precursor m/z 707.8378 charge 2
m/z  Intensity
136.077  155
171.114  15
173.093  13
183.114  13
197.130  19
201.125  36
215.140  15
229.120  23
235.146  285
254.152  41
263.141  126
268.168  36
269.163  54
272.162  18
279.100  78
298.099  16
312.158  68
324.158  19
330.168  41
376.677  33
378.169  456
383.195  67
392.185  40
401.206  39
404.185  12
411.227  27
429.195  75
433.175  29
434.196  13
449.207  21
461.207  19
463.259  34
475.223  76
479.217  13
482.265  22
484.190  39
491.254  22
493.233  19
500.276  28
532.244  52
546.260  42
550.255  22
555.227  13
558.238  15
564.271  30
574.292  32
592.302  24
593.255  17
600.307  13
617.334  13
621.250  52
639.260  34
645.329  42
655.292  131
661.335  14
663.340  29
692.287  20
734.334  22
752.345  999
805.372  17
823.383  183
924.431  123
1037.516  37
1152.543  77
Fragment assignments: y2 = 269.163 | y3 = 429.195 | y4 = 558.238 | y5 = 655.292 | y6 = 752.345 | y6 2+ = 376.677 | y7 = 823.383 | y8 = 924.431 | y9 = 1037.516 | y10 = 1152.543 | b2 = 263.141 | b3 = 378.169 | b4 = 491.254 | b5 = 592.302 | b6 = 663.340 | y6-H2O = 734.334 | y7-H2O = 805.372 | b5-H2O = 574.292 | b6-H2O = 645.329 | a2 = 235.146 | a4 = 463.259 | internal TA = 173.093 | internal LT-H2O = 197.130 | internal N[+0.9840]L-CO = 201.125 | internal LT = 215.140 | internal N[+0.9840]L = 229.120 | internal YN[+0.9840] = 279.100 | internal C[+57.0215]H = 298.099 | internal N[+0.9840]LT-H2O = 312.158 | internal PPE = 324.158 | internal N[+0.9840]LT = 330.168 | internal YN[+0.9840]L = 392.185 | internal N[+0.9840]LTA = 401.206 | internal PPEC[+57.0215] = 484.190 | internal YN[+0.9840]LT = 493.233 | internal PPEC[+57.0215]H = 621.250 | Imm-Y = 136.077
Top hit: VYN[+0.9840]LTAPPEC[+57.0215]HL, confident
Calculated monoisotopic mass: 1413.6599 Da; Precursor error: +0.8 ppm; Share of listed intensity explained: 83%; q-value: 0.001; From protein: Uromodulin (UMOD, P07911); Position in protein: 273-284; Observed mass: 1413.661 Da

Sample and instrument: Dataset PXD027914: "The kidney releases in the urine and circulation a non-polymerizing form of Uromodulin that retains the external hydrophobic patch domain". Organism(s): Homo sapiens. Sample conditions: method: Orbitrap Fusion Lumos, chymotrypsin digest, EThcD. enzyme=chymotrypsin. Fragmented using HCD.